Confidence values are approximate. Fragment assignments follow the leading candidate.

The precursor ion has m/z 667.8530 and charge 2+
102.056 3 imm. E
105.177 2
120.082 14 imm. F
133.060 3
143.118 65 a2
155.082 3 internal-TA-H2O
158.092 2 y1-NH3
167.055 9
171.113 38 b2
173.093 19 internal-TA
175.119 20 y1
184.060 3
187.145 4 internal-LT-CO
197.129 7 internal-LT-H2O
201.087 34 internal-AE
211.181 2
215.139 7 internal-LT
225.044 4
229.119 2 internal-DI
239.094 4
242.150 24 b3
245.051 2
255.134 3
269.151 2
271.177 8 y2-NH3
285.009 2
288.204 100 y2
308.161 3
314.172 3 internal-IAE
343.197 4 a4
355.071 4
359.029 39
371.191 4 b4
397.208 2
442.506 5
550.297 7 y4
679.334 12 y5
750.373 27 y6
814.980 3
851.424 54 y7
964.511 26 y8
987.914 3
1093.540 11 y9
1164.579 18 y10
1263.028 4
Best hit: GIAELTAEFDIR
Est. probability: 0.99
Mass error: +2.7 ppm
Matched intensity: 84%
Bonds covered: 9 of 11
Neutral mass: 1333.691 Da

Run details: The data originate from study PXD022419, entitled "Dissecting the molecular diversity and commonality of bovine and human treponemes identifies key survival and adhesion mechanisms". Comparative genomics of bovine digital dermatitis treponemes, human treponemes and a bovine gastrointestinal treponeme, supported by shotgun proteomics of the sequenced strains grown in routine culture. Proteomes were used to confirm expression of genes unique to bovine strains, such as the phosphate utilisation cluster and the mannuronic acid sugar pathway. Sample conditions: material: cell pellet. Digestion: trypsin. Spectra from Q Exactive.